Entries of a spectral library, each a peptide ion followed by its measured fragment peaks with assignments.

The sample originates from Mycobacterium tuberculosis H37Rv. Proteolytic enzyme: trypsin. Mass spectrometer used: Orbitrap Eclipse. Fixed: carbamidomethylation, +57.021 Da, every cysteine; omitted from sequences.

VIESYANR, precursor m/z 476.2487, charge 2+
peak_mz:739.339, I:100, ion:y6; peak_mz:133.085, I:71; peak_mz:431.240, I:70;
peak_mz:185.165, I:69, ion:a2; peak_mz:610.295, I:44, ion:y5; peak_mz:330.192, I:33;
peak_mz:175.119, I:32, ion:y1; peak_mz:128.070, I:28; peak_mz:243.134, I:18, ion:int(IE);
peak_mz:721.328, I:17, ion:y6-H2O; peak_mz:136.075, I:16, ion:immonium Y; peak_mz:459.233, I:16;
peak_mz:852.425, I:16, ion:y7; peak_mz:441.223, I:16; peak_mz:177.112, I:14;
peak_mz:213.160, I:14, ion:b2; peak_mz:127.086, I:13; peak_mz:120.081, I:13;
peak_mz:360.199, I:12, ion:y3; peak_mz:413.229, I:12; peak_mz:127.075, I:10;
peak_mz:207.112, I:10, ion:int(YA-CO); peak_mz:722.321, I:8; peak_mz:445.260, I:8;
peak_mz:292.175, I:8; peak_mz:523.263, I:8, ion:y4; peak_mz:533.286, I:8;
peak_mz:181.656, I:7; peak_mz:181.097, I:7; peak_mz:272.135, I:7, ion:y2-NH3;
peak_mz:615.315, I:7; peak_mz:274.187, I:7; peak_mz:209.092, I:6;
peak_mz:227.102, I:6; peak_mz:458.255, I:6; peak_mz:187.108, I:6;
peak_mz:444.257, I:6; peak_mz:158.092, I:6, ion:y1-NH3; peak_mz:171.114, I:6;
peak_mz:172.061, I:6; peak_mz:215.138, I:6, ion:int(IE-CO); peak_mz:594.291, I:6;
peak_mz:739.189, I:5; peak_mz:159.076, I:5; peak_mz:129.102, I:5;
peak_mz:371.221, I:5; peak_mz:362.132, I:5; peak_mz:225.124, I:5, ion:int(IE-H2O);
peak_mz:272.169, I:5; peak_mz:421.335, I:5; peak_mz:432.272, I:5;
peak_mz:287.161, I:4; peak_mz:147.113, I:4; peak_mz:145.097, I:4;
peak_mz:415.254, I:4; peak_mz:201.124, I:4; peak_mz:308.160, I:4;
peak_mz:289.164, I:4, ion:y2; peak_mz:187.071, I:4; peak_mz:290.148, I:4;
peak_mz:235.107, I:4, ion:int(YA); peak_mz:251.152, I:4; peak_mz:221.136, I:4;
peak_mz:401.224, I:4
Confidence in the match: very strong

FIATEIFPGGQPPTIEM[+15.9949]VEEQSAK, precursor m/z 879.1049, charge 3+
peak_mz:737.860, I:100, ion:y13^2; peak_mz:705.861, I:49, ion:y13-CH4SO^2; peak_mz:340.162, I:42, ion:int(PGGQ);
peak_mz:330.192, I:34; peak_mz:233.165, I:29, ion:a2; peak_mz:562.287, I:28, ion:b5;
peak_mz:120.081, I:18, ion:immonium F; peak_mz:691.335, I:18, ion:y6; peak_mz:1002.475, I:17, ion:y9-CH4SO;
peak_mz:1066.471, I:16, ion:y9; peak_mz:487.232, I:15; peak_mz:544.279, I:15, ion:b5-H2O;
peak_mz:261.160, I:14, ion:b2; peak_mz:415.227, I:14, ion:y4-H2O; peak_mz:729.356, I:12, ion:y13-NH3^2;
peak_mz:790.398, I:12, ion:y7; peak_mz:1313.656, I:12, ion:y12-CH4SO; peak_mz:657.356, I:12, ion:b6-H2O;
peak_mz:1410.712, I:12, ion:y13-CH4SO; peak_mz:1377.656, I:12, ion:y12; peak_mz:229.130, I:11;
peak_mz:1474.703, I:11, ion:y13; peak_mz:689.333, I:11, ion:y12^2; peak_mz:675.371, I:10, ion:b6;
peak_mz:433.244, I:10, ion:b4; peak_mz:728.854, I:10, ion:y13-H2O^2; peak_mz:907.438, I:10, ion:y17^2;
peak_mz:822.436, I:10, ion:b7; peak_mz:305.183, I:10, ion:y3; peak_mz:937.427, I:9, ion:y8;
peak_mz:1115.565, I:8, ion:y10-CH4SO; peak_mz:284.125, I:8; peak_mz:873.427, I:8, ion:p-NH3^3;
peak_mz:457.258, I:8; peak_mz:913.435, I:8; peak_mz:332.198, I:7, ion:b3;
peak_mz:709.357, I:7; peak_mz:147.113, I:7, ion:y1; peak_mz:1161.583, I:7, ion:b11;
peak_mz:296.161, I:7, ion:int(PPT); peak_mz:804.427, I:7, ion:b7-H2O; peak_mz:697.353, I:7;
peak_mz:155.081, I:6, ion:int(PG); peak_mz:1216.618, I:6; peak_mz:312.167, I:6;
peak_mz:517.273, I:6; peak_mz:129.102, I:6, ion:y1-H2O; peak_mz:181.661, I:6;
peak_mz:376.199, I:6; peak_mz:212.103, I:6, ion:int(PGG); peak_mz:538.285, I:6, ion:int(PPTIE);
peak_mz:534.292, I:6, ion:a5; peak_mz:1179.565, I:5, ion:y10; peak_mz:341.161, I:5;
peak_mz:409.244, I:5, ion:int(PPTI); peak_mz:218.150, I:5, ion:y2; peak_mz:344.183, I:5, ion:int(TEI);
peak_mz:732.359, I:5; peak_mz:1143.584, I:5, ion:b11-H2O; peak_mz:784.390, I:5;
peak_mz:748.387, I:5; peak_mz:901.436, I:5; peak_mz:659.372, I:5;
peak_mz:175.119, I:4
Confidence in the match: very strong

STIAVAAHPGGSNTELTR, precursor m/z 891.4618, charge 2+
peak_mz:1031.511, I:100, ion:y10; peak_mz:284.161, I:22, ion:b3-H2O; peak_mz:373.209, I:21, ion:b4;
peak_mz:1168.572, I:19, ion:y11; peak_mz:1310.644, I:17, ion:y13; peak_mz:175.119, I:16, ion:y1;
peak_mz:1239.611, I:15, ion:y12; peak_mz:330.191, I:14; peak_mz:110.071, I:11, ion:immonium H;
peak_mz:302.171, I:11, ion:b3; peak_mz:934.460, I:9, ion:y9; peak_mz:1014.493, I:8, ion:y10-NH3;
peak_mz:664.380, I:8; peak_mz:232.140, I:8; peak_mz:575.783, I:7, ion:y11-H2O^2;
peak_mz:516.262, I:6, ion:y10^2; peak_mz:847.430, I:5; peak_mz:584.790, I:5, ion:y11^2;
peak_mz:389.254, I:5, ion:y3; peak_mz:687.379, I:5; peak_mz:472.276, I:5, ion:b5;
peak_mz:820.416, I:5, ion:y7; peak_mz:543.314, I:5, ion:b6; peak_mz:507.296, I:4;
peak_mz:751.408, I:4, ion:b8; peak_mz:355.196, I:4, ion:b4-H2O; peak_mz:987.490, I:4;
peak_mz:877.436, I:4, ion:y8; peak_mz:181.654, I:4; peak_mz:351.212, I:4;
peak_mz:849.445, I:4; peak_mz:181.669, I:4; peak_mz:280.141, I:4, ion:int(AAH);
peak_mz:189.087, I:3, ion:b2; peak_mz:497.273, I:3; peak_mz:498.289, I:3;
peak_mz:209.104, I:3, ion:int(AH); peak_mz:235.120, I:3, ion:int(HP); peak_mz:1410.713, I:3;
peak_mz:270.144, I:3; peak_mz:874.444, I:3; peak_mz:525.303, I:3, ion:b6-H2O;
peak_mz:614.350, I:3, ion:b7; peak_mz:242.149, I:3, ion:int(AVA); peak_mz:412.218, I:3;
peak_mz:424.891, I:3; peak_mz:241.055, I:3; peak_mz:159.076, I:3;
peak_mz:168.509, I:2; peak_mz:140.730, I:2; peak_mz:187.924, I:2;
peak_mz:114.611, I:2; peak_mz:146.536, I:2; peak_mz:114.831, I:2;
peak_mz:113.644, I:2; peak_mz:110.187, I:2
Confidence in the match: very strong

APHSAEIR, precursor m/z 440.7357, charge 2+
peak_mz:288.203, I:100, ion:y2; peak_mz:575.317, I:97, ion:y5; peak_mz:110.071, I:78, ion:immonium H;
peak_mz:356.691, I:71, ion:y6^2; peak_mz:712.377, I:51, ion:y6; peak_mz:709.328, I:48;
peak_mz:175.119, I:45, ion:y1; peak_mz:347.686, I:37, ion:y6-H2O^2; peak_mz:129.102, I:30;
peak_mz:127.086, I:29; peak_mz:538.262, I:26; peak_mz:375.197, I:25;
peak_mz:488.285, I:22, ion:y4; peak_mz:652.308, I:21; peak_mz:235.118, I:21, ion:int(PH);
peak_mz:692.304, I:19; peak_mz:403.231, I:19; peak_mz:361.683, I:18;
peak_mz:405.219, I:17, ion:y7^2; peak_mz:713.371, I:16; peak_mz:422.840, I:13;
peak_mz:235.083, I:12; peak_mz:252.110, I:12; peak_mz:184.108, I:12;
peak_mz:225.098, I:12, ion:int(HS); peak_mz:181.661, I:11; peak_mz:271.177, I:11, ion:y2-NH3;
peak_mz:288.147, I:10, ion:b3-H2O; peak_mz:380.858, I:10; peak_mz:141.102, I:9, ion:a2;
peak_mz:384.185, I:8; peak_mz:413.197, I:8; peak_mz:425.180, I:8, ion:int(HSAE);
peak_mz:390.693, I:8; peak_mz:158.092, I:8, ion:y1-NH3; peak_mz:423.231, I:7;
peak_mz:166.061, I:7; peak_mz:836.405, I:7; peak_mz:169.098, I:7, ion:b2;
peak_mz:304.162, I:6; peak_mz:282.033, I:6; peak_mz:275.656, I:6;
peak_mz:241.085, I:6; peak_mz:494.165, I:6; peak_mz:364.134, I:5;
peak_mz:156.076, I:5; peak_mz:206.216, I:5; peak_mz:129.066, I:5;
peak_mz:112.087, I:4, ion:immonium R-NH3; peak_mz:115.912, I:4
Confidence in the match: very strong